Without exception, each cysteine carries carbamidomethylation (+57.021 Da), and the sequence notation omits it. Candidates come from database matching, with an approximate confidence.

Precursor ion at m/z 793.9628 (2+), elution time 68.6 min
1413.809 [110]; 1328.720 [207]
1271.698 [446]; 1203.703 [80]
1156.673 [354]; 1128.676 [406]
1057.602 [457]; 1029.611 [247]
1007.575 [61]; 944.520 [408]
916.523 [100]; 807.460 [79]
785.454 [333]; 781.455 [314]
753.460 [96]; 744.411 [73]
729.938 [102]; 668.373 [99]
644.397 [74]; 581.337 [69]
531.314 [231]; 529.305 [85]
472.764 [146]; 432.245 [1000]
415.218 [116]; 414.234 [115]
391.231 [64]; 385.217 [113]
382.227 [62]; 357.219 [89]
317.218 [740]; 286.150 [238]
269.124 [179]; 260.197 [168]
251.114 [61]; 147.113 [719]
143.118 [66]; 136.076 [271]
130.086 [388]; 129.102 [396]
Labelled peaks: 147.113 is y_1; 260.197 is y_2; 317.218 is y_3; 286.150 is b_2; 385.217 is b_3; 581.337 is b_5; 668.373 is b_6; 781.455 is b_7; 391.231 is b_7(2+); 944.520 is b_8; 472.764 is b_8(2+); 1057.602 is b_9; 529.305 is b_9(2+); 1156.673 is b_10; 129.102 is y_1-H2O; 130.086 is y_1-NH3; 414.234 is y_4-NH3; 269.124 is b_2-NH3; 382.227 is b_7-H2O(2+); 753.460 is a_7; 916.523 is a_8; 1029.611 is a_9; 1128.676 is a_10; 785.454 is parent-NH3(2+); 136.076 is imm(Y)
First choice: ERVPVSIYLVNGIK 0.99
Mods: none
Molecular formula: C73H123N19O20
Precursor mass error: -5.1 ppm
Explained intensity: 70%
Backbone bonds with an ion: 11 of 13
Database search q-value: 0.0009
Precursor neutral mass: 1585.911 Da
Order not fixed by the main ion series: E1-R2, P4-V5

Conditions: Enzyme: trypsin. Which instrument and fragmentation? Q Exactive HF and HCD.